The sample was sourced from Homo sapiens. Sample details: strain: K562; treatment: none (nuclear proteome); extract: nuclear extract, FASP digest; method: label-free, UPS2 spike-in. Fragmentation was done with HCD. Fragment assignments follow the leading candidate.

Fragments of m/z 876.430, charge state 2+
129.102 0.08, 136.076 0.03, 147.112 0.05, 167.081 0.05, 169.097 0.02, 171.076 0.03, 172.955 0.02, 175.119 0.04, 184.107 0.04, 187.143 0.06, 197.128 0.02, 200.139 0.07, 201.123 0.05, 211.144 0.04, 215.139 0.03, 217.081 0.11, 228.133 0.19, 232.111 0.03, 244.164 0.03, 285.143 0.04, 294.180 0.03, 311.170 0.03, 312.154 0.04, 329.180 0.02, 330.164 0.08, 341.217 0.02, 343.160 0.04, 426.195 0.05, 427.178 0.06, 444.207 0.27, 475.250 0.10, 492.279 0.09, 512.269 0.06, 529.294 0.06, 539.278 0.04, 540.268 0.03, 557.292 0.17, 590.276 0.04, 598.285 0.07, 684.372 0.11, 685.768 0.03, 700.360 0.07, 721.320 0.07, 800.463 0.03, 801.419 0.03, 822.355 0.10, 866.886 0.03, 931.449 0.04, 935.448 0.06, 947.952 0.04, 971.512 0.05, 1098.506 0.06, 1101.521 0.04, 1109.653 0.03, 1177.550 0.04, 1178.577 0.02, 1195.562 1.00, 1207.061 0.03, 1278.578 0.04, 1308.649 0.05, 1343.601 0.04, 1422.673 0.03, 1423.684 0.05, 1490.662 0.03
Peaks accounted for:
m/z 147.112: y1 +K
m/z 244.164: y2 +P
m/z 475.250: y5 +SSG
m/z 590.276: y6 +D
m/z 721.320: y7 +M
m/z 822.355: y8 +T
m/z 935.448: y9 +L
m/z 1098.506: y10 +Y
m/z 1195.562: y11 +P
m/z 598.285: y11 2+
m/z 1308.649: y12 +L
m/z 217.081: b2 +TD
m/z 330.164: b3 +I
m/z 444.207: b4 +N
m/z 557.292: b5 +L
m/z 129.102: y1-H2O
m/z 1177.550: y11-H2O
m/z 312.154: b3-H2O
m/z 426.195: b4-H2O
m/z 427.178: b4-NH3
m/z 539.278: b5-H2O
m/z 540.268: b5-NH3
m/z 529.294: a5
m/z 187.143: int(LT-CO)
m/z 197.128: int(LT-H2O)
m/z 200.139: int(IN-CO)
m/z 211.144: int(LP)
m/z 215.139: int(LT)
m/z 228.133: int(IN)
m/z 341.217: int(INL)
m/z 343.160: int(DIN)
m/z 136.076: imm Y
Suggested sequence: TDINLPYLTMDSSGPK
Est. probability: 99%
Competing matches: -
Modifications: none; Molecular formula: C76H122N18O27S; Bond coverage: 12 of 15; Source protein: Stress-70 protein, mitochondrial (HSPA9, P38646); Taxon: Homo sapiens; Order not shown by the fragments: T1-D2, S12-G14